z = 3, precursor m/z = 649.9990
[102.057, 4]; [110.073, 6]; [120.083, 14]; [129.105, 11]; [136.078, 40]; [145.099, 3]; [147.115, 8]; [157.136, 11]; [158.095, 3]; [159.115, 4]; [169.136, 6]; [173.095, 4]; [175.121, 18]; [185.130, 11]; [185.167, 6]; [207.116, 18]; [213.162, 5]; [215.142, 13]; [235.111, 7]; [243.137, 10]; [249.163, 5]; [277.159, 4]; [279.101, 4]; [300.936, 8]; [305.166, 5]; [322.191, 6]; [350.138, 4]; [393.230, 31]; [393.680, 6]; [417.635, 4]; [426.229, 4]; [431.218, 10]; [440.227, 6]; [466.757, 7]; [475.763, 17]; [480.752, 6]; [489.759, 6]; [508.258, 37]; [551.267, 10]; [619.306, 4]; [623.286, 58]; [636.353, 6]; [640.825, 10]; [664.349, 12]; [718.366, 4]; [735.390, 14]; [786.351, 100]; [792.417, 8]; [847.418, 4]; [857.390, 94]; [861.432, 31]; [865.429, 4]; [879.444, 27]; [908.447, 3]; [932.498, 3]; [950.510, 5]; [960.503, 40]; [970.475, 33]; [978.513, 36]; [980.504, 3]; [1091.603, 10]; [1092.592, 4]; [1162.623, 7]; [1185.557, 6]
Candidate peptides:
1) LENGHLAGSVLAYDDAFR - 0.99
Modifications: none; Chemical formula: C86H130N24O28; Calculated monoisotopic mass: 1946.9486 Da; Share of listed intensity explained: 85%; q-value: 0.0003; Neutral mass: 1946.975 Da
Peaks accounted for: 175.121: y1, 322.191: y2, 393.230: y3, 508.258: y4, 623.286: y5, 786.351: y6, 393.680: y6^2+, 857.390: y7, 970.475: y8, 243.137: b2, 551.267: b5, 664.349: b6, 735.390: b7, 792.417: b8, 879.444: b9, 440.227: b9^2+, 978.513: b10, 489.759: b10^2+, 1091.603: b11, 158.095: y1-17, 305.166: y2-17, 718.366: b7-17, 861.432: b9-18, 431.218: b9-18^2+, 960.503: b10-18, 480.752: b10-18^2+, 215.142: a2, 636.353: a6, 157.136: int LA-28, 185.130: int LA, 185.167: int VL-28, 207.116: int AY-28, 213.162: int VL, 235.111: int AY, 279.101: int YD, 350.138: int AYD, 102.057: Imm-E, 110.073: Imm-H, 120.083: Imm-F, 136.078: Imm-Y

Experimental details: Sample details: material: bacterial cells; medium: meat simulation medium; time: exponential growth phase. Digestion was done with trypsin. The instrument in this experiment was Q Exactive HF-X; ions were fragmented by HCD.